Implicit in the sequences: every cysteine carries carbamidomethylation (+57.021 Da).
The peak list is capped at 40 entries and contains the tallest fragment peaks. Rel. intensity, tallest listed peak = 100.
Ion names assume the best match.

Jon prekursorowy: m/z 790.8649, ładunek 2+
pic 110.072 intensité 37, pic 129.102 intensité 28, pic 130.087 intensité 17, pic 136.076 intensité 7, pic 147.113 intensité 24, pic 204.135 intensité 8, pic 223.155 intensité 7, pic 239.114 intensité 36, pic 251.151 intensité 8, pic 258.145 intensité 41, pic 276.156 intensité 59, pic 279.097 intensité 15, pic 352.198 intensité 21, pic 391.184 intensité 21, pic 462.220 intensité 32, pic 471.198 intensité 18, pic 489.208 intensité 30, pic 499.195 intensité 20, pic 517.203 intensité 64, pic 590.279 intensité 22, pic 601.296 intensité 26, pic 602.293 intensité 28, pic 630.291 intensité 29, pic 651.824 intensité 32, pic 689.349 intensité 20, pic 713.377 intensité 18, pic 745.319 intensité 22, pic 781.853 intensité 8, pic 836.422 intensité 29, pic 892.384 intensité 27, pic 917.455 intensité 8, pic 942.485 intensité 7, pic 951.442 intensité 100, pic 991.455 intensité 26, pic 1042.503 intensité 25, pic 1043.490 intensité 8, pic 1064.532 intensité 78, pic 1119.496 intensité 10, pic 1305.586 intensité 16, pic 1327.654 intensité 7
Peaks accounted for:
m/z 110.072: immonium H
m/z 129.102: y1-H2O
m/z 130.087: y1-NH3
m/z 136.076: immonium Y
m/z 147.113: y1
m/z 223.155: internal-HI-CO
m/z 239.114: internal-TH
m/z 251.151: internal-HI
m/z 258.145: y2-H2O
m/z 276.156: y2
m/z 279.097: b2
m/z 352.198: internal-THI
m/z 391.184: y3
m/z 462.220: y4
m/z 489.208: a4
m/z 499.195: b4-H2O
m/z 517.203: b4
m/z 590.279: y5
m/z 601.296: y10²⁺
m/z 602.293: a5
m/z 630.291: b5
m/z 651.824: y11²⁺
m/z 689.349: y6
m/z 745.319: b6
m/z 781.853: parent-H2O²⁺
m/z 836.422: y7
m/z 892.384: b7
m/z 951.442: y8
m/z 991.455: b8
m/z 1064.532: y9
m/z 1119.496: b9
m/z 1305.586: b11
Match: YDTHIDFVQADEK
Probability correct: 99%
Mods: none
Elemental formula: C70H101N17O25
Theoretical neutral mass: 1579.7155 Da
Error: -0.1 ppm
Explained intensity: 90%
Backbone bonds with an ion: 11 of 12
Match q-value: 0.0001
Source protein: Polyamine aminopropyltransferase (speE, O25503)
Protein's organism: Helicobacter pylori

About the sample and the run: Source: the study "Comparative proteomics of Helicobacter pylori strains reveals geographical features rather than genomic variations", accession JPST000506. Experimental condition: organism: Helicobacter pylori. Digest: trypsin.